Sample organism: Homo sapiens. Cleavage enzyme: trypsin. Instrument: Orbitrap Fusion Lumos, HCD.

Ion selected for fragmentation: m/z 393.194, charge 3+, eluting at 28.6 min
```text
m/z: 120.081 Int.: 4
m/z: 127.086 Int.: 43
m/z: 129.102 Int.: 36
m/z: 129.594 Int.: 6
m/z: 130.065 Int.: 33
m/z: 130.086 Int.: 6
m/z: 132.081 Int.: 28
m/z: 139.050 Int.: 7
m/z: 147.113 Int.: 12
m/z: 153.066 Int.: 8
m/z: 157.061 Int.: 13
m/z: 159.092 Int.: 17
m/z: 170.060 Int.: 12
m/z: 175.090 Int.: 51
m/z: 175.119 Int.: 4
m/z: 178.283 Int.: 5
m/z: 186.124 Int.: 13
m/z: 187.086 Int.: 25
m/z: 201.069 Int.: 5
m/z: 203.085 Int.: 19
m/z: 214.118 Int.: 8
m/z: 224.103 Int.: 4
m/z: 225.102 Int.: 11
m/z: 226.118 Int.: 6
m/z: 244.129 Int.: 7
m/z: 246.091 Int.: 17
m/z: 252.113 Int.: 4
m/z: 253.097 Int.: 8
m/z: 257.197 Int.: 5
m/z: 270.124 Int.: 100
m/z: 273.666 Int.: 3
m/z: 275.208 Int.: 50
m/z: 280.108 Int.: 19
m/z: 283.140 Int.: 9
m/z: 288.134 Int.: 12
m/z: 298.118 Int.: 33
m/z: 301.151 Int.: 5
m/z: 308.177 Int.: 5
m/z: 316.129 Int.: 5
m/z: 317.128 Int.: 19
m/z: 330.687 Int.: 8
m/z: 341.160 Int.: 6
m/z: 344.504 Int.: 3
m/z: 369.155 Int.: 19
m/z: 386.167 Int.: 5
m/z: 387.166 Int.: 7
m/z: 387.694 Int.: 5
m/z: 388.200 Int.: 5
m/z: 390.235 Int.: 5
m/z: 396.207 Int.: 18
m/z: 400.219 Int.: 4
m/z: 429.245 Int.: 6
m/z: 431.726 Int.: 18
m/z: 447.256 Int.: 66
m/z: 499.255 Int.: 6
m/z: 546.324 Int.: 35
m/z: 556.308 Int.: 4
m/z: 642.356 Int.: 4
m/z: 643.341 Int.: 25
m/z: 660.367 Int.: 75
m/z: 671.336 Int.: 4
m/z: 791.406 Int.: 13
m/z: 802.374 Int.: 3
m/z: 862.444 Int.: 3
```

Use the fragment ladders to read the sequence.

At charge 3+, a precursor m/z of 393.194 gives a neutral mass of 1176.560 Da.

Reading from the C-terminal end, the y series starts at water plus a proton (19.018):
y1 147.113: +128.095 = K
y2 275.208: +128.095 = K
y3 390.235: +115.027 = D
y4 447.256: +57.021 = G
y5 546.324: +99.068 = V
y6 660.367: +114.043 = N
y7 791.406: +131.039 = M
y8 862.444: +71.038 = A
Subtract the last y ion from the whole peptide (MH+): 315.12 = possibly E + W

With a proton (1.007) as the starting point, the b ladder from the N-terminus reads:
b2 316.129: +315.122 = possibly E + W
b3 387.166: +71.037 = A

These steps get as far as (315.122 Da)AMNVGDKK, leaving the gaps open.

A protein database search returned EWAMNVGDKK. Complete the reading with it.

Gap 315.122 -> EW (315.122)
Its calculated mass is 1176.560 Da, and the precursor gives 1176.560.

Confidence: secure, 99%
Annotation:
* 129.102 = y1-H2O
* 129.594 = y2-NH3++
* 130.086 = y1-NH3
* 147.113 = y1
* 159.092 = immonium W
* 175.090 = int(AM-CO)
* 186.124 = int(NV-CO)
* 203.085 = int(AM)
* 214.118 = int(NV)
* 244.129 = int(DK)
* 246.091 = int(MN)
* 257.197 = y2-H2O
* 273.666 = y5++
* 275.208 = y2
* 288.134 = a2
* 298.118 = b2-H2O
* 301.151 = int(GDK)
* 316.129 = b2
* 317.128 = int(AMN)
* 330.687 = y6++
* 369.155 = b3-H2O
* 386.167 = int(NVGD)
* 387.166 = b3
* 387.694 = y7-NH3++
* 390.235 = y3
* 396.207 = y7++
* 400.219 = int(VGDK)
* 429.245 = y4-H2O
* 431.726 = y8++
* 447.256 = y4
* 546.324 = y5
* 642.356 = y6-H2O
* 643.341 = y6-NH3
* 660.367 = y6
* 791.406 = y7
* 862.444 = y8